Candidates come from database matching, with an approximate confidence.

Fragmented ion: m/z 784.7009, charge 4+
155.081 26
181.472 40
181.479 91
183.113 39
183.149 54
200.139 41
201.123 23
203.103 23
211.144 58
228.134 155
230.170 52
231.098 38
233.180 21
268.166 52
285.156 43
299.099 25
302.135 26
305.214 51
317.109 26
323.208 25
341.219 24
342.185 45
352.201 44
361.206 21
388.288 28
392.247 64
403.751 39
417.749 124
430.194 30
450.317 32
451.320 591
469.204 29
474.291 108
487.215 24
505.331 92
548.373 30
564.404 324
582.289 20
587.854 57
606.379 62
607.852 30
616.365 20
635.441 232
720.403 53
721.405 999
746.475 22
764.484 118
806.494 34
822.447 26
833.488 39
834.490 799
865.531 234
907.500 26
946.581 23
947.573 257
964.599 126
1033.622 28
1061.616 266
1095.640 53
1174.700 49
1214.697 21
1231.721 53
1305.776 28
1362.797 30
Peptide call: (tmtpro)-SITDIINIGIGGSDLGPLMVTEALK(tmtpro) - high
PTMs: a TMTpro tag on the N-terminus and a TMTpro tag on K25
Formula: C127[13C]14H241N29[15N]4O43S
Theoretical neutral mass: 3134.7758 Da
Error: -0.4 ppm
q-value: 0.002
Measured neutral mass: 3134.774 Da
Order not fixed by the main ion series: I10-L15, P17-L18
Assigned peaks:
155.081 26 GP internal
181.472 40 none
181.479 91 none
183.113 39 VT-H2O internal
183.149 54 PL-CO internal
200.139 41 IN-CO internal
201.123 23 VT internal
203.103 23 TE-CO internal
211.144 58 PL internal
228.134 155 IN internal
230.170 52 none
231.098 38 TE internal
233.180 21 none
268.166 52 LGP internal
285.156 43 NIG internal
299.099 25 none
302.135 26 TEA internal
305.214 51 cleaved tag
317.109 26 GGSD internal
323.208 25 none
341.219 24 IIN internal
342.185 45 PLM internal
352.201 44 none
361.206 21 none
388.288 28 none
392.247 64 b_1
403.751 39 none
417.749 124 none
430.194 30 none
450.317 32 none
451.320 591 y_1
469.204 29 none
474.291 108 y_6-NH3++
487.215 24 none
505.331 92 b_2
548.373 30 none
564.404 324 y_2
582.289 20 none
587.854 57 none
606.379 62 b_3
607.852 30 none
616.365 20 none
635.441 232 y_3
720.403 53 none
721.405 999 b_4
746.475 22 y_4-H2O
764.484 118 y_4
806.494 34 a_5
822.447 26 none
833.488 39 none
834.490 799 b_5
865.531 234 y_5
907.500 26 none
946.581 23 y_6-H2O
947.573 257 b_6
964.599 126 y_6
1033.622 28 a_7
1061.616 266 b_7
1095.640 53 y_7
1174.700 49 b_8
1214.697 21 b_9-NH3
1231.721 53 b_9
1305.776 28 y_9
1362.797 30 y_10

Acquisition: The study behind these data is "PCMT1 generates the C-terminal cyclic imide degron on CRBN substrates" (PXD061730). The study's record names Homo sapiens and Mus musculus. Recorded for this sample: run type: fraction series; material: hippocampus; tmt channels: wild type and Crbn knockout mice (4 each); fraction: 7. enzyme=trypsin. Instrument: Orbitrap Eclipse (fragmentation by HCD).